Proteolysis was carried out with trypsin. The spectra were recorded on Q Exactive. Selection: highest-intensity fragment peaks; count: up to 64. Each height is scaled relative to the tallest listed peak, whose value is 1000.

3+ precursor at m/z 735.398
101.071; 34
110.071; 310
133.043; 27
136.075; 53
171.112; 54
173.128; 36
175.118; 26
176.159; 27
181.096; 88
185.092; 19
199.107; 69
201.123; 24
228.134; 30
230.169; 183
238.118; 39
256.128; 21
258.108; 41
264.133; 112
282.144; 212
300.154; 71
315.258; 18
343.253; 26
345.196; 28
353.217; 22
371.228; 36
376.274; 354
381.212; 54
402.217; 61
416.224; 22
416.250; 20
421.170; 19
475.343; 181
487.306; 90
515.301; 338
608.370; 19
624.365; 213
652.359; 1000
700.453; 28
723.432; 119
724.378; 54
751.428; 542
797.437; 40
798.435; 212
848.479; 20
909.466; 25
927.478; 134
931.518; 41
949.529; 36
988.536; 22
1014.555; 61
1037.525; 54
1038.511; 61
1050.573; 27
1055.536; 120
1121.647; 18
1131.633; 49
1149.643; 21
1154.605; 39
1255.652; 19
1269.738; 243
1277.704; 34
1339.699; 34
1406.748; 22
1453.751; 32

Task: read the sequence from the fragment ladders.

Since the precursor at m/z 735.398 has charge 3+, its neutral mass is 2203.172 Da.

The y ladder begins at 19.018 (water plus a proton) and is read from the C-terminus:
y1 376.274: +357.256 = K(+229.16)
y2 475.343: +99.069 = V
y4 798.435: +323.092 = perhaps C(+57.02) + Y (order unknown)
y5 927.478: +129.043 = E
y6 1055.536: +128.058 = Q
y7 1154.605: +99.069 = V
y8 1255.652: +101.047 = T
y10 1453.751: +198.099 = perhaps P + T (order unknown)
From the last y ion to the intact peptide (MH+): 750.43 = residues left unassigned

b series, reading in from the N-terminus, initial value a proton (1.007):
b1 345.196: +344.189 = D with the terminal +229.16
b2 402.217: +57.021 = G
b3 515.301: +113.084 = L/I
b4 652.359: +137.058 = H
b5 751.428: +99.069 = V
b6 848.479: +97.051 = P
b7 949.529: +101.050 = T
b8 1050.573: +101.044 = T
b9 1149.643: +99.070 = V
b10 1277.704: +128.061 = Q
b11 1406.748: +129.044 = E

Combined: [+229.1629]-DGLHVPTTVQE[323.092 Da]VK[+229.1629]. These steps give only the mass of each gap. Any L could be I.

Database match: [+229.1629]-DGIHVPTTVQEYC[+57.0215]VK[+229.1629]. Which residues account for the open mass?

323.092 Da is YC[+57.0215], whose residues add up to 323.094.
The whole peptide comes to 2203.171 Da, against 2203.172 measured.

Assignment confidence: high
Fragment matches:
m/z 101.071: imm Q
m/z 110.071: imm H
m/z 133.043: imm C(cam)
m/z 136.075: imm Y
m/z 171.112: GI internal
m/z 173.128: TV-CO internal
m/z 181.096: PT-H2O internal
m/z 199.107: PT internal
m/z 201.123: TV internal
m/z 228.134: VQ internal
m/z 230.169: cleaved tag
m/z 258.108: QE internal
m/z 282.144: PTT-H2O internal
m/z 300.154: PTT internal
m/z 345.196: b1
m/z 376.274: y1
m/z 402.217: b2
m/z 421.170: QEY internal
m/z 475.343: y2
m/z 487.306: a3
m/z 515.301: b3
m/z 624.365: a4
m/z 652.359: b4
m/z 723.432: a5
m/z 751.428: b5
m/z 798.435: y4
m/z 848.479: b6
m/z 909.466: y5-H2O
m/z 927.478: y5
m/z 931.518: b7-H2O
m/z 949.529: b7
m/z 1037.525: y6-H2O
m/z 1038.511: y6-NH3
m/z 1050.573: b8
m/z 1055.536: y6
m/z 1121.647: a9
m/z 1131.633: b9-H2O
m/z 1149.643: b9
m/z 1154.605: y7
m/z 1255.652: y8
m/z 1277.704: b10
m/z 1406.748: b11
m/z 1453.751: y10